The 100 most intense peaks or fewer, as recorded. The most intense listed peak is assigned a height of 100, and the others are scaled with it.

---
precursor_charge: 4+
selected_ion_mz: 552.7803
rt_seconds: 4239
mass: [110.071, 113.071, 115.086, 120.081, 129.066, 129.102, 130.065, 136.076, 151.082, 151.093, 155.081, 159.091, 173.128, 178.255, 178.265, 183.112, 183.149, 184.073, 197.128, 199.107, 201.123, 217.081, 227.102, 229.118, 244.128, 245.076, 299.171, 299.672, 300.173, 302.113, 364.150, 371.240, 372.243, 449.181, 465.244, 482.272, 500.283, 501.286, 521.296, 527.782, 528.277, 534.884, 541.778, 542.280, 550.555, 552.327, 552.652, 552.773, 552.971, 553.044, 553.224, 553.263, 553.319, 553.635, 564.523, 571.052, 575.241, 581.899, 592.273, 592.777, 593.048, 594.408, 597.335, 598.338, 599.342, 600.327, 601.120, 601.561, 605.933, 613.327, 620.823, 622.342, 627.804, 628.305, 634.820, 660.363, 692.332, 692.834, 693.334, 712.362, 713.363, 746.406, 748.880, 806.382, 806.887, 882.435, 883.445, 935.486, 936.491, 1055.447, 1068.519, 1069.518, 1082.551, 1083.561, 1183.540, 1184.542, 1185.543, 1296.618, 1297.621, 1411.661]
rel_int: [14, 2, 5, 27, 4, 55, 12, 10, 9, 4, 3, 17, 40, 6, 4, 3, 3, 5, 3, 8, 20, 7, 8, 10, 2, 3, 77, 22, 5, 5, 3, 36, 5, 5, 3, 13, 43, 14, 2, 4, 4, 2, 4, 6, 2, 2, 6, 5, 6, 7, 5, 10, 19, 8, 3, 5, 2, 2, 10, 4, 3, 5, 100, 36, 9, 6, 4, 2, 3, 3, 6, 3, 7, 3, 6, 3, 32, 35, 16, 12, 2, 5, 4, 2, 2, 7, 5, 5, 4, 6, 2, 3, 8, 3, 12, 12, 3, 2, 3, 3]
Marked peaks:
m/z 597.335: y5
m/z 299.171: y5++
m/z 500.283: y4
m/z 173.128: a2
m/z 371.240: y3
m/z 598.338: y5 isotope
m/z 692.834: y11-H2O++
m/z 692.332: b11++
m/z 120.081: F immonium
m/z 299.672: y5++ isotope
m/z 201.123: b2
m/z 159.091: W immonium
m/z 693.334: y11-H2O++ isotope
m/z 501.286: y4 isotope
m/z 482.272: y4-H2O
m/z 712.362: y6
m/z 229.118: int. DL
m/z 599.342: y5 2nd isotope
m/z 199.107: int. PE-CO
m/z 227.102: int. PE
m/z 1082.551: b9
m/z 217.081: int. SE
m/z 634.820: b10++
m/z 300.173: y5++ 2nd isotope
m/z 449.181: int. FWD
m/z 372.243: y3 isotope
m/z 302.113: int. WD
m/z 935.486: b8
m/z 748.880: b12++
m/z 936.491: b8 isotope
m/z 541.778: b9++
m/z 183.112: b2-H2O
m/z 364.150: int. FSE
m/z 1083.561: b9 isotope
m/z 244.128: int. KD
m/z 713.363: y6 isotope
m/z 806.382: b13++
m/z 806.887: b13++ isotope
Best hit: TVKDKFSEFWDLDPEVRP [99%]
Modifications: none | Chemical formula: C102H150N24O31 | Calculated mass: 2207.0899 Da | Explained intensity: 64% | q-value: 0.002 | Order taken from the database: T1-V2, K3-E8, V16-P18

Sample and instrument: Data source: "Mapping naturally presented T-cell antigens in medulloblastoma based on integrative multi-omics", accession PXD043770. Organism of origin: Homo sapiens. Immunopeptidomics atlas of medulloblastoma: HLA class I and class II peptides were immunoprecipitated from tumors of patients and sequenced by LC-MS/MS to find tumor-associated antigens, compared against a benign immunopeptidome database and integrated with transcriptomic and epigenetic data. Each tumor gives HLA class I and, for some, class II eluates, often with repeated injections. Conditions of this sample: material: brain tumor tissue; clinical group: medulloblastoma; extract: HLA class II immunoprecipitation (Tü39 and L243). Prep note: protease digestion skipped. Spectra were acquired by HCD fragmentation; the instrument was Orbitrap Fusion Lumos.